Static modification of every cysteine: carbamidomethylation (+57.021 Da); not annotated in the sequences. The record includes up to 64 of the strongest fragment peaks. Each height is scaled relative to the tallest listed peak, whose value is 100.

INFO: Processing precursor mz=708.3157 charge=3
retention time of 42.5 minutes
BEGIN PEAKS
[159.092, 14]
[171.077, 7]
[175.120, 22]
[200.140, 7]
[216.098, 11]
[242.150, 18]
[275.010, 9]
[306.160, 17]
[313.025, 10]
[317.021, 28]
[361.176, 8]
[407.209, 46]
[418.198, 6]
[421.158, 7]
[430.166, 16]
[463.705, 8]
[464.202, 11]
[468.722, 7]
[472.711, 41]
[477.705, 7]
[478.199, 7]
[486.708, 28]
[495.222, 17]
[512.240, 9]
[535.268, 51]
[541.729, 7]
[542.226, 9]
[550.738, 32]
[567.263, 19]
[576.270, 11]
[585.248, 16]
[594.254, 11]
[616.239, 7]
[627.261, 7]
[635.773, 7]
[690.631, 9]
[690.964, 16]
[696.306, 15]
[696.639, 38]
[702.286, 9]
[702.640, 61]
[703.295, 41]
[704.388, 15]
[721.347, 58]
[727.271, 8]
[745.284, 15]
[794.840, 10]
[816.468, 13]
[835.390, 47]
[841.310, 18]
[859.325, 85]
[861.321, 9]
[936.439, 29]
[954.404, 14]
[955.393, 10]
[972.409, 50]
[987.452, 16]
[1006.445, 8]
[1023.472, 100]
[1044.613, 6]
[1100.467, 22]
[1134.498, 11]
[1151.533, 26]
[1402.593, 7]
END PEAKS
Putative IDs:
1. ESDHFENIQSTNWQTMR: 0.99
Mods: none
Formula: C89H131N27O32S
Calculated monoisotopic mass: 2121.9174 Da
Mass error: +3.7 ppm
Explained intensity: 74%
Bonds covered: 12 of 16
Protein: Glutamate--cysteine ligase catalytic subunit (GCLC, P48506)
Residues the ladder does not order: E1-F5
What each peak is: 175.120 y1 | 306.160 y2 | 407.209 y3 | 535.268 y4 | 721.347 y5 | 361.176 y5^2+ | 835.390 y6 | 418.198 y6^2+ | 936.439 y7 | 468.722 y7^2+ | 1023.472 y8 | 512.240 y8^2+ | 1151.533 y9 | 576.270 y9^2+ | 616.239 b5 | 745.284 b6 | 859.325 b7 | 430.166 b7^2+ | 972.409 b8 | 486.708 b8^2+ | 1100.467 b9 | 550.738 b9^2+ | 594.254 b10^2+ | 1402.593 b12 | 794.840 b13^2+ | 1006.445 y8-NH3 | 1134.498 y9-NH3 | 567.263 y9-H2O^2+ | 727.271 b6-H2O | 841.310 b7-H2O | 421.158 b7-H2O^2+ | 954.404 b8-H2O | 477.705 b8-H2O^2+ | 478.199 b8-NH3^2+ | 541.729 b9-H2O^2+ | 542.226 b9-NH3^2+ | 585.248 b10-H2O^2+ | 635.773 b11-H2O^2+ | 702.640 precursor-NH3^3+ | 216.098 QS internal | 242.150 IQ internal | 159.092 imm(W)

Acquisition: The sample was sourced from Homo sapiens. Dissociation method: HCD.